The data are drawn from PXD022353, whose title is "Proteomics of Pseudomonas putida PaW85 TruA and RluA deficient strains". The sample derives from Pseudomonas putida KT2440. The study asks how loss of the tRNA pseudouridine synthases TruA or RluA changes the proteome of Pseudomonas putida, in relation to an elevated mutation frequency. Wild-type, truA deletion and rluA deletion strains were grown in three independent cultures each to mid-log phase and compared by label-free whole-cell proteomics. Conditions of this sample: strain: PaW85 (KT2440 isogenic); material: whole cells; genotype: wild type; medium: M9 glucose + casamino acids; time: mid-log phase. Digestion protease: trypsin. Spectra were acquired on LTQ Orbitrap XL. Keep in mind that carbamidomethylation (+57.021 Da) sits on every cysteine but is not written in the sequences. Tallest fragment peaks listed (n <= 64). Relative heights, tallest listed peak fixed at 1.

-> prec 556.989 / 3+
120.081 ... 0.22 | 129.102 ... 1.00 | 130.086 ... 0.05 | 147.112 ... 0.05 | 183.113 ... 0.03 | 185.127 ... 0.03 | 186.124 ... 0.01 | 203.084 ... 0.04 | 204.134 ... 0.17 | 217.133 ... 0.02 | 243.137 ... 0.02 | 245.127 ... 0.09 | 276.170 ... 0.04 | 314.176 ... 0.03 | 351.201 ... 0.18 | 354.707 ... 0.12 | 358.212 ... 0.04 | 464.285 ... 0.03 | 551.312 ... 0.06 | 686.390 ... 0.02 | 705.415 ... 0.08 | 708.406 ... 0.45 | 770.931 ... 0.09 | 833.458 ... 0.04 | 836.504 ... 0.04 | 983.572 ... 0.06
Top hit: KMALELFKPFIFGK - 0.99
Elemental formula: C83H129N17O17S | Calculated monoisotopic mass: 1667.9473 Da | Intensity explained: 97% | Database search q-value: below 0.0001 | Protein: DNA-directed RNA polymerase subunit beta' (rpoC, Q88QP1) | Protein positions: 371-384 | Protein's organism: Pseudomonas putida | Neutral mass: 1667.945 Da | Stretches of unproven order: A3-L6, P9-F10
Fragment annotation: 147.112 y1, 204.134 y2, 351.201 y3, 464.285 y4, 708.406 y6, 354.707 y6++, 836.504 y7, 983.572 y8, 705.415 y12++, 770.931 y13++, 686.390 b6, 833.458 b7, 129.102 y1-H2O, 130.086 y1-NH3, 186.124 y2-H2O, 551.312 parent-NH3+++, 185.127 internal AL, 203.084 internal MA, 217.133 internal PF-CO, 245.127 internal PF, 276.170 internal FK, 358.212 internal PFI, 120.081 imm(F)